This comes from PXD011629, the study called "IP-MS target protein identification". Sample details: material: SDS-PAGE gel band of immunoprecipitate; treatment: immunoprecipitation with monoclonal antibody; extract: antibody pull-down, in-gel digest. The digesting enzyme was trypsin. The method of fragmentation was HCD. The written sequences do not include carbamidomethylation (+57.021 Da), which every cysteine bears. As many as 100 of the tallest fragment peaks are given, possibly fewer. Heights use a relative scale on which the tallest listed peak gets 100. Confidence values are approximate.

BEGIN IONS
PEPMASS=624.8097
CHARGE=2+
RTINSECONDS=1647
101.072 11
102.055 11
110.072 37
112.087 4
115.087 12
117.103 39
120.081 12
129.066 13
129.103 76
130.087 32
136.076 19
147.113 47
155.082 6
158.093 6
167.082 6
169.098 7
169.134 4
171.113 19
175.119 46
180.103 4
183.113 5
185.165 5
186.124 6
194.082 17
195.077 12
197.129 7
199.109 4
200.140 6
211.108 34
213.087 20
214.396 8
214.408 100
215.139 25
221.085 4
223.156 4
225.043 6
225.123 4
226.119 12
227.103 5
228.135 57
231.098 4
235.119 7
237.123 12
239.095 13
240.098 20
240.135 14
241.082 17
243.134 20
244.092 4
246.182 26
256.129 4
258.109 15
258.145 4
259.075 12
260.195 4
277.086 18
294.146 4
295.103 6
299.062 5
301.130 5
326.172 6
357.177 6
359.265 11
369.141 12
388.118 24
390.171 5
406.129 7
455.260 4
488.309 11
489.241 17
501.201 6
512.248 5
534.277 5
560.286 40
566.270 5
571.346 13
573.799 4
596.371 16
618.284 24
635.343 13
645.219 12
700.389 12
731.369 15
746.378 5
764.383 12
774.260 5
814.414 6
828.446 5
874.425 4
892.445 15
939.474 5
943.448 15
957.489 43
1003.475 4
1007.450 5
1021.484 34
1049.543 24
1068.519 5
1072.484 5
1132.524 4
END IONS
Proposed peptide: VQEQEM[+15.9949]ELVK
Posterior probability: 99%
Runners-up: nothing close
Modified residues: oxidation on M6
Formula: C52H89N13O20S
Mass error: -1.5 ppm
Cleavages seen: 8 of 9
Precursor neutral mass: 1247.605 Da
Order not shown by the fragments: V1-Q2
Explained peaks: 129.103 -> y1-18 | 228.135 -> b2 | 147.113 -> y1 | 957.489 -> y8-64 | 1021.484 -> y8 | 211.108 -> b2-17 | 130.087 -> y1-17 | 246.182 -> y2 | 388.118 -> EM[+15.9949]E-18 internal | 892.445 -> y7 | 635.343 -> y5 | 571.346 -> y5-64 | 764.383 -> y6 | 700.389 -> y6-64 | 101.072 -> imm(Q) | 102.055 -> imm(E) | 359.265 -> y3 | 488.309 -> y4 | 406.129 -> EM[+15.9949]E internal | 200.140 -> a2 | 357.177 -> b3 | 566.270 -> y9-18^2+ | 828.446 -> y7-64 | 390.171 -> M[+15.9949]EL internal | 746.378 -> y6-18 | 1132.524 -> y9-17 | 1003.475 -> y8-18
Likely also present: IEEM[+15.9949]LENAER, 2+, precursor 625.29. Ions: 175.119 -> y1 | 243.134 -> b2 | 489.241 -> y4 | 618.284 -> y5 | 731.369 -> y6 | 1007.450 -> y8